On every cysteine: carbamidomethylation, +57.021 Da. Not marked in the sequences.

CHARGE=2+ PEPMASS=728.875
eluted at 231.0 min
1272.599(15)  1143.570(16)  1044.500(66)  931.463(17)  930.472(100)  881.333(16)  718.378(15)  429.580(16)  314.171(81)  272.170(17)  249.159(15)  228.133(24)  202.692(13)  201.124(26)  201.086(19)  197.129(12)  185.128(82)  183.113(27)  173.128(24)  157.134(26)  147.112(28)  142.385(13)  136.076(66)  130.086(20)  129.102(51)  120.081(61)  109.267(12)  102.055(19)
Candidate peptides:
* LAEVNPDEFGLPR [0.99]
Elemental formula: C65H101N17O21; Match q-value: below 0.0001; Protein: Pan3 C-terminal knob domain-containing protein (TRIADDRAFT_24936, B3RXU2); Position in protein: 35-47; Measured neutral mass: 1455.735 Da
Peak assignments:
  930.47 y8
  185.13 b2
  314.17 b3
  1044.50 y9
  120.08 immonium F
  157.13 a2
  201.09 internal AE
  102.06 immonium E
  272.17 y2
  1143.57 y10
  1272.60 y11
  718.38 y6

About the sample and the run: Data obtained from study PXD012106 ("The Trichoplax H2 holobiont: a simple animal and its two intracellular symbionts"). This sample is of Trichoplax sp. H2 origin. Sample conditions: material: whole animals. Proteins were proteolysed with trypsin. Precursors were fragmented using HCD; instrument: Q Exactive.